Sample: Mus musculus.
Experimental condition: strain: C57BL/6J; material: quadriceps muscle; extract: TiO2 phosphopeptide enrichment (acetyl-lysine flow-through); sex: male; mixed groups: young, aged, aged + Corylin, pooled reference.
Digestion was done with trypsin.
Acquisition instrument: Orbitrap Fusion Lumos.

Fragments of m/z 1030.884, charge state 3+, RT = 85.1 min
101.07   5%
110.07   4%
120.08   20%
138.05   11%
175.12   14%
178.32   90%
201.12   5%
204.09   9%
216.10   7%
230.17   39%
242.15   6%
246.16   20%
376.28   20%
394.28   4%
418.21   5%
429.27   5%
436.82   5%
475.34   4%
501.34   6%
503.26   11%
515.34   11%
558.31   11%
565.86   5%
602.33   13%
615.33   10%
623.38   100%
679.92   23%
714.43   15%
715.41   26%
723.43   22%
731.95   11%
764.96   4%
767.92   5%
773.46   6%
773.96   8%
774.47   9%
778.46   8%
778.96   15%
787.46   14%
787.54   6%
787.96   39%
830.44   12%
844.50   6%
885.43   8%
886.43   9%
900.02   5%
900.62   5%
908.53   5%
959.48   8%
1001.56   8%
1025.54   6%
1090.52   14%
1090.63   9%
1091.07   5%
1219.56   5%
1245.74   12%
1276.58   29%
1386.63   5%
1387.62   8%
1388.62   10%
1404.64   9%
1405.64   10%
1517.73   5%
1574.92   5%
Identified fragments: 175.12 (y1 +R), 246.16 (y2 +A), 503.26 (y4 +QE), 602.33 (y5 +V), 715.41 (y6 +I), 830.44 (y7 +D), 959.48 (y8 +E), 1090.52 (y9 +M), 1219.56 (y10 +E), 1276.58 (y11 +G), 1404.64 (y12 +Q), 1517.73 (y13 +I), 787.54 (b2 +[TMT6plex]-K[Lactyl]K[TMT6plex]), 394.28 (b2^2+), 900.62 (b3 +L), 515.34 (b4^2+ +E), 565.86 (b5^2+ +T), 1245.74 (b6 +D), 623.38 (b6^2+), 679.92 (b7^2+ +I), 723.43 (b8^2+ +S), 787.46 (b9^2+ +Q), 1386.63 (y12-H2O), 1387.62 (y12-NH3), 714.43 (b8-H2O^2+), 778.46 (b9-H2O^2+), 778.96 (b9-NH3^2+), 201.12 (internal IS), 216.10 (internal SQ), 242.15 (internal QI), 101.07 (imm Q), 230.17 (intact tag), 1388.62 (y12-NH3 13C), 1405.64 (y12 13C)
Putative peptide: [TMT6plex]-K[Lactyl]K[TMT6plex]LETDISQIQGEMEDIVQEAR, probability 0.75
Neutral mass: 3089.630 Da